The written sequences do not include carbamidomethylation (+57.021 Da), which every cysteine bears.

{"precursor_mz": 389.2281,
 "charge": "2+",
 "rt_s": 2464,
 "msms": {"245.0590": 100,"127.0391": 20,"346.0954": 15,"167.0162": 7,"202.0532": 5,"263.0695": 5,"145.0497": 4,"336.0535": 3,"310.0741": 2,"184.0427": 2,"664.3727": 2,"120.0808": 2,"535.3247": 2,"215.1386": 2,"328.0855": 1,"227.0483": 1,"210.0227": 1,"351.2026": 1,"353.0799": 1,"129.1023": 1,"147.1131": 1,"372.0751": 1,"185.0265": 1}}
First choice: IEALGFK (90%)
Mods: none
Chemical formula: C37H60N8O10
Explained intensity: 7%
Cleavages seen: 4 of 6
Protein: 2-Hydroxyacid oxidase 2 (Hao2, Q9NYQ2)
Order taken from the database: A3-L4, G5-F6
Peaks accounted for: 147.1131 is y1 | 351.2026 is y3 | 535.3247 is y5 | 664.3727 is y6 | 129.1023 is y1-H2O | 215.1386 is a2 | 120.0808 is immonium F

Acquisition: In terms of species, the sample is from Mus musculus. Experimental condition: material: kidney; time: adult; extract: 80S ribosome (monosome) proteins. Peptides were produced with trypsin as the protease. The peptide ions were fragmented by HCD; the mass spectrometer was Orbitrap Fusion Lumos.